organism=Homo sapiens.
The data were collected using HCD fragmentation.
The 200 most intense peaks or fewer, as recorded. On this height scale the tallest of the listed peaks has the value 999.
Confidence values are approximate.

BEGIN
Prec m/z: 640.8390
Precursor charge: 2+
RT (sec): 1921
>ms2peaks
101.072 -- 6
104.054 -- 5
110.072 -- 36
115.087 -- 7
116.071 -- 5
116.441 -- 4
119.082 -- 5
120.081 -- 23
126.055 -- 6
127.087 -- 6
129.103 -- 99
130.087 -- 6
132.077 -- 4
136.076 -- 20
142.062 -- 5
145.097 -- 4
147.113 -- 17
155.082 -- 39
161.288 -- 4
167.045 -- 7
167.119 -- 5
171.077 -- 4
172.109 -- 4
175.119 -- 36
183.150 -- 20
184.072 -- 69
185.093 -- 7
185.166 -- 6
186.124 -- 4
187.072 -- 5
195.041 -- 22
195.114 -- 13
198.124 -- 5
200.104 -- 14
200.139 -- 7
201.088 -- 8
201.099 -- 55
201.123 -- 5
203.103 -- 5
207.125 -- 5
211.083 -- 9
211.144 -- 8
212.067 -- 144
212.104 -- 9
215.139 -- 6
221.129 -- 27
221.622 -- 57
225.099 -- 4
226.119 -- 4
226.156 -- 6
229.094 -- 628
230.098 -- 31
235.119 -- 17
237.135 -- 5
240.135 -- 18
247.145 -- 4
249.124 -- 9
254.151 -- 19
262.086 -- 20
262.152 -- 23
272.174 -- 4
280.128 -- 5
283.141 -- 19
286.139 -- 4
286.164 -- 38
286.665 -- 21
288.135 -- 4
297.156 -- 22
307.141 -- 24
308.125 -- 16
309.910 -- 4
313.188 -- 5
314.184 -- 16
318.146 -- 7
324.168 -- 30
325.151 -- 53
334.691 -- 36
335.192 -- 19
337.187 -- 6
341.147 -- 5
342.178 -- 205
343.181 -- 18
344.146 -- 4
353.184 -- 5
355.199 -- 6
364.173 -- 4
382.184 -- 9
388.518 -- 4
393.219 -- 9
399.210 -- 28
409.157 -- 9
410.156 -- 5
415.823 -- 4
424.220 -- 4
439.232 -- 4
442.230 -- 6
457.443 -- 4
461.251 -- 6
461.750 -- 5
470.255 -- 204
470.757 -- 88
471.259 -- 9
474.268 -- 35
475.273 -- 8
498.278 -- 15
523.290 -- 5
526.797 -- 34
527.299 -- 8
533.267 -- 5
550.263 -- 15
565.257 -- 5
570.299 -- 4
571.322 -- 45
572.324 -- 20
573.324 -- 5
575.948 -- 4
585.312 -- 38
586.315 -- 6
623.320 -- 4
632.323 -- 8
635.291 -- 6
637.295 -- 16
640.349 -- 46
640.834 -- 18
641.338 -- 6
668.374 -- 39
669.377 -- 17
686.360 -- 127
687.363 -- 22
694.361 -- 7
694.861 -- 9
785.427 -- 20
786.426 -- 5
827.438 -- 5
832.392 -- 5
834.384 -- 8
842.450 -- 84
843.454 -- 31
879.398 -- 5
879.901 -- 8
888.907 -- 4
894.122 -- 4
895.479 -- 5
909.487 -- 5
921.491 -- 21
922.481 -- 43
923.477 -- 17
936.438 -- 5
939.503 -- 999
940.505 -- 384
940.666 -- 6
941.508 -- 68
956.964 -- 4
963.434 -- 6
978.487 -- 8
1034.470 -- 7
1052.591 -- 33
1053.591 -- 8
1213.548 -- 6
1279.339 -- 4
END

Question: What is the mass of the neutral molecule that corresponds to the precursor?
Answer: With 1.00728 as the proton mass, (m/z − 1.00728) × 2 = 1279.663 Da.

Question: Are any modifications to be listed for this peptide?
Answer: No modification to report.

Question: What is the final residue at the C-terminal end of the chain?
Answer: Residue: arginine (R).

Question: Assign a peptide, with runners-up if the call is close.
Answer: NNLPGVTSVHSR
Confidence: confident, 99%

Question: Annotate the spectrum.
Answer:
110.072 → immonium H
127.087 → internal-PG-CO
155.082 → internal-PG
175.119 → y1
183.150 → internal-LP-CO
201.099 → a2
201.123 → internal-VT
211.083 → b2-H2O
211.144 → internal-LP
212.067 → b2-NH3
225.099 → internal-HS
229.094 → b2
230.098 → b2 M+1
237.135 → internal-VH
254.151 → internal-PGV
262.152 → y2
314.184 → a3
324.168 → b3-H2O
325.151 → b3-NH3
342.178 → b3
343.181 → b3 M+1
355.199 → internal-PGVT
382.184 → y3-NH3
393.219 → y7++
399.210 → y3
439.232 → b4
442.230 → internal-PGVTS
461.251 → y9-H2O++
461.750 → y9-H2O++ M+1
470.255 → y9++
470.757 → y9++ M+1
471.259 → y9++ M+2
498.278 → y4
526.797 → y10++
527.299 → y10++ M+1
585.312 → y5
586.315 → y5 M+1
632.323 → precursor-NH3++
686.360 → y6
687.363 → y6 M+1
785.427 → y7
786.426 → y7 M+1
842.450 → y8
843.454 → y8 M+1
921.491 → y9-H2O
922.481 → y9-NH3
923.477 → y9-NH3 M+1
939.503 → y9
940.505 → y9 M+1
941.508 → y9 M+2
1052.591 → y10
1053.591 → y10 M+1

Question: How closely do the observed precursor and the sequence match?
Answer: The m/z should be 640.8389 in theory, so the error is +0.1 ppm.

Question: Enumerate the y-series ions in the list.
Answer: y1, y2, y3, y4, y5, y6, y7, y8, y9 and y10.